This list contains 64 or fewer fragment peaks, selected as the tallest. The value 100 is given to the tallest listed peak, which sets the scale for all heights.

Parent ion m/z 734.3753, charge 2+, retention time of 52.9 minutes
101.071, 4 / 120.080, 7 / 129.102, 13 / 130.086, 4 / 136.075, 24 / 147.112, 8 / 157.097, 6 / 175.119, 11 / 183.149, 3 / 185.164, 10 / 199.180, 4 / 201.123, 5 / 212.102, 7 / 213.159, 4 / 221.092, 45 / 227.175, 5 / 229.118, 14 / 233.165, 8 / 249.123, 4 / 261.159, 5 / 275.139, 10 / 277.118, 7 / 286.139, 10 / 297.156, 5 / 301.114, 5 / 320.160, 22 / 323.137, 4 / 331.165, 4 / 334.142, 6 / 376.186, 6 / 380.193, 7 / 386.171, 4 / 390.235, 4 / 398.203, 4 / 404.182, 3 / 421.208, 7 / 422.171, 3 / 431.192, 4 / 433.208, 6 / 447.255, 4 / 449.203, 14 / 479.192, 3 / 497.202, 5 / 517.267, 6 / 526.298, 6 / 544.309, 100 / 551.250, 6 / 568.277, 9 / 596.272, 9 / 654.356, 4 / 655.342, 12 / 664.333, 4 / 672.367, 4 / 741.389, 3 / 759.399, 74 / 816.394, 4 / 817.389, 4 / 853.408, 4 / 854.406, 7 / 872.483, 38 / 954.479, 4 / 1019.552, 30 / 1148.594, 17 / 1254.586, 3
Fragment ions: 101.07 imm(Q) | 129.10 y1-H2O | 130.09 y1-NH3 | 136.08 imm(Y) | 147.11 y1 | 157.10 internal-GV | 201.12 internal-VQ[Deamidated]-CO | 212.10 internal-PGG | 221.09 b2 | 229.12 internal-VQ[Deamidated] | 286.14 internal-GVQ[Deamidated] | 297.16 internal-AQP | 320.16 b3 | 390.24 y4 | 398.20 internal-PGGSV | 421.21 a4 | 431.19 b4-H2O | 447.26 y5 | 449.20 b4 | 526.30 y6-H2O | 544.31 y6 | 654.36 y7-H2O | 655.34 y7-NH3 | 672.37 y7 | 1019.55 y10 | 1148.59 y11
Shortlist: {"YGVQ[Deamidated]YIAQPGGSVK": "99%"}
Elemental formula: C67H102N16O21
Intensity explained: 55%
Backbone bonds with an ion: 8 of 13
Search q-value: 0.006
Neutral mass: 1466.736 Da
Stretches of unproven order: Y1-G2, Y5-A7, G11-V13

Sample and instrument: The study asks whether two mirusvirus-like genomic elements in the marine protist Aurantiochytrium limacinum, an episome (AurliV-1) and a chromosomal integrant (AurliV-2), are expressed and produce virions. Proteomes of cells grown in standard medium and under starvation were compared by label-free DDA and DIA LC-MS/MS to detect and quantify viral proteins. Conditions of this sample: organism: Aurantiochytrium limacinum; strain: ATCC MYA-1381. The protease used was trypsin. Spectra were acquired by HCD fragmentation; the instrument was Orbitrap Fusion Lumos.